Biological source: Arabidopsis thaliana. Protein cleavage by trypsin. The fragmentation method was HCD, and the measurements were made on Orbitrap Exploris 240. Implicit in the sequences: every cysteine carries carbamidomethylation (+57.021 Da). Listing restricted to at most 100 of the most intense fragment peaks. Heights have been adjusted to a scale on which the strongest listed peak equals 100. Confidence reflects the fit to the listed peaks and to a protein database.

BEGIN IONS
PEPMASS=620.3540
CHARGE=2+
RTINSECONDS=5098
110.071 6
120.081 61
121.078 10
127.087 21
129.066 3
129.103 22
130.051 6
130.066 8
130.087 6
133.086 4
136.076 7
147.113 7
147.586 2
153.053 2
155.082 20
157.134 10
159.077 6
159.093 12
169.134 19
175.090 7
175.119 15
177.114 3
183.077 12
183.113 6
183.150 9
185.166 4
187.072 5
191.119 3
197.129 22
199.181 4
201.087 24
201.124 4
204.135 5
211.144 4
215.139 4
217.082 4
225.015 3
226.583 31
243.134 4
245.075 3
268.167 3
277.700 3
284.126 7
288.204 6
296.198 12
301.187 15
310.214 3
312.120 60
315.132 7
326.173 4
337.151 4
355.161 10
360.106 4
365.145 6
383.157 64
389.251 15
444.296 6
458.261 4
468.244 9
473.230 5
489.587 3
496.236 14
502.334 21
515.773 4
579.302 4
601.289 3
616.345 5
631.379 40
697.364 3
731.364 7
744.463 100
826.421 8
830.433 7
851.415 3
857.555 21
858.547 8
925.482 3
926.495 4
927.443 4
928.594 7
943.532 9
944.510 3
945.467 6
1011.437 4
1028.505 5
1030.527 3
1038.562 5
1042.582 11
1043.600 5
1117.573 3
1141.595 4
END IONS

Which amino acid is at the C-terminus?
R = arginine.

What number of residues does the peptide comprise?
Its length is 11 residues.

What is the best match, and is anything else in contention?
[-17.0265]-QAEAILEITLR, probability 99%

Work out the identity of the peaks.
175.12 y1, 288.20 y2, 389.25 y3, 502.33 y4, 631.38 y5, 744.46 y6, 857.56 y7, 928.59 y8, 183.08 b2, 312.12 b3, 383.16 b4, 496.24 b5, 365.15 b4-H2O, 155.08 a2, 284.13 a3, 355.16 a4, 468.24 a5, 197.13 internal IT-H2O, 201.09 internal AE, 215.14 internal IT, 243.13 internal LE

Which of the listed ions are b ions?
b2, b3, b4 and b5.

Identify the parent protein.
DNA gyrase subunit A, chloroplastic/mitochondrial (GYRA, Q9CAF6), residues 515 to 525 (not unique: other genes encoding it, 1).

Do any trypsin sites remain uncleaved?
No site was missed.

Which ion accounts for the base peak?
The m/z 744.463 peak is y6, meaning the last 6 residues (LEITLR), charge 1+.